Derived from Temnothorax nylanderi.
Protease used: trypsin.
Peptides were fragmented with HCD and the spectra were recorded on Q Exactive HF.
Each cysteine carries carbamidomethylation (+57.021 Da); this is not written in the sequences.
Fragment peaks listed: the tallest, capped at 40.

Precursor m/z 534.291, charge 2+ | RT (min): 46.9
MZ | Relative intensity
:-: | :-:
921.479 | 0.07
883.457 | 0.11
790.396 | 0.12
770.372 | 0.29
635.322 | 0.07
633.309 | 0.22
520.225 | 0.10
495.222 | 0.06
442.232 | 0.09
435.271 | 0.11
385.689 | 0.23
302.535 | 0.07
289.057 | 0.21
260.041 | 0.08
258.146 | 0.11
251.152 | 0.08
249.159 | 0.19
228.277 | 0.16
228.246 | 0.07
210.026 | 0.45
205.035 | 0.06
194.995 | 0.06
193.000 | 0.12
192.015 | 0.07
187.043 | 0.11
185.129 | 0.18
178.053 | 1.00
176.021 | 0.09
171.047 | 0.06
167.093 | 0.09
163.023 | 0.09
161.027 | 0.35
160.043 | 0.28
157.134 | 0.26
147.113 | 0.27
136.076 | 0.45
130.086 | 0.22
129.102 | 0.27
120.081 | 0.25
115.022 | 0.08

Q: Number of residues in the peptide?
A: It has 9 residues.

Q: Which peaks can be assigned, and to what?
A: 147.11 y1 +K, 520.23 y4 +DEE, 633.31 y5 +L, 770.37 y6 +H, 385.69 y6++, 883.46 y7 +I, 442.23 y7++, 185.13 b2 +AL, 435.27 b4 +IH, 921.48 b8, 129.10 y1-H2O, 130.09 y1-NH3, 258.15 y2-H2O, 157.13 a2, 495.22 int(HLDE)

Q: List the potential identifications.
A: ALIHLDEEK
Confidence: 0.99

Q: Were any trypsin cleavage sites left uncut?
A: No.

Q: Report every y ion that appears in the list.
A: y1, y4, y5, y6 and y7.